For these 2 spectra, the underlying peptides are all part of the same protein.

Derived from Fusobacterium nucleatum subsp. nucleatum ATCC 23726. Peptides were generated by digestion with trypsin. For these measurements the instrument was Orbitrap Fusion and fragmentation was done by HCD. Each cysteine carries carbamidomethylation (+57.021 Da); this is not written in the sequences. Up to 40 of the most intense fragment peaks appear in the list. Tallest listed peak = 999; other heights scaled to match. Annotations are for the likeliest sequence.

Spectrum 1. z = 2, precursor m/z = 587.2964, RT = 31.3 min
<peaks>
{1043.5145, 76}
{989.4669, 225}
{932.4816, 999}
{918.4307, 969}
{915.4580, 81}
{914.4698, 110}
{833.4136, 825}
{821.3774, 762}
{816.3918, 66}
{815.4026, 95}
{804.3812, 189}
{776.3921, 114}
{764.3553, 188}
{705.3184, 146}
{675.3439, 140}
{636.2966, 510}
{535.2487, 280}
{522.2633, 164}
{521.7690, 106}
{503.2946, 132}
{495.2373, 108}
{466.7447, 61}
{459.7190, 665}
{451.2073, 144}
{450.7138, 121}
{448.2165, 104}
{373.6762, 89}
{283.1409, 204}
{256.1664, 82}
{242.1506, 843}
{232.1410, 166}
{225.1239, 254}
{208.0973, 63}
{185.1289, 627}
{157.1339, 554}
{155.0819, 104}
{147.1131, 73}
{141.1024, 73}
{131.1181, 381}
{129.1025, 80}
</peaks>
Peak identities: y2 = 232.1410 | y4 = 448.2165 | y5 = 535.2487 | y6 = 636.2966 | y7 = 764.3553 | y8 = 821.3774 | y9 = 918.4307 | y9++ = 459.7190 | y10 = 989.4669 | y10++ = 495.2373 | b2 = 185.1289 | b3 = 256.1664 | y7-H2O++ = 373.6762 | y9-H2O++ = 450.7138 | y9-NH3++ = 451.2073 | a2 = 157.1339 | internal-PG = 155.0819 | internal-PGQ = 283.1409
Peptide candidates:
- AIAPGQTSSEGR, probability 99%

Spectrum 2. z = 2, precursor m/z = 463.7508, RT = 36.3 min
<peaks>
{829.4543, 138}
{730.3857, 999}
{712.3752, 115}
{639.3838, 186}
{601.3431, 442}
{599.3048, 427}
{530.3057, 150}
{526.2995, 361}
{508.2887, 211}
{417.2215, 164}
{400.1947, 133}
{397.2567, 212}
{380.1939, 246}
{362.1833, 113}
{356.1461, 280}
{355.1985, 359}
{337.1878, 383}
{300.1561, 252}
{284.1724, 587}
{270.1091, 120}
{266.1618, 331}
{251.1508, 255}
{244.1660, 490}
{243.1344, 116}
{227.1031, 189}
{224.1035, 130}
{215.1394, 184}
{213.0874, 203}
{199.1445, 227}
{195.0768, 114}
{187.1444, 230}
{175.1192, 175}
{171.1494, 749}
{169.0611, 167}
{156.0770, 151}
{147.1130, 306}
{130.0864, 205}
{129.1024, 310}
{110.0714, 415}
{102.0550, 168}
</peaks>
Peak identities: y1 = 147.1130 | y2 = 284.1724 | y3 = 397.2567 | y4 = 526.2995 | y5 = 639.3838 | y1-H2O = 129.1024 | y1-NH3 = 130.0864 | y2-H2O = 266.1618 | y4-H2O = 508.2887 | b2-H2O = 169.0611 | b3-H2O = 270.1091 | a1 = 102.0550 | internal-EIH-H2O = 362.1833 | internal-EIH = 380.1939 | imm H = 110.0714
Peptide candidates:
- EGTLEIHK, probability 99%

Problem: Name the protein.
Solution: Peptidase S8/S53 domain-containing protein (HMPREF0397_0100, D5RA65).

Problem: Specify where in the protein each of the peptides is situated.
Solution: AIAPGQTSSEGR (244-255), EGTLEIHK (498-505).

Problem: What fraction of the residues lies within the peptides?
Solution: 20 out of 637 residues (3%).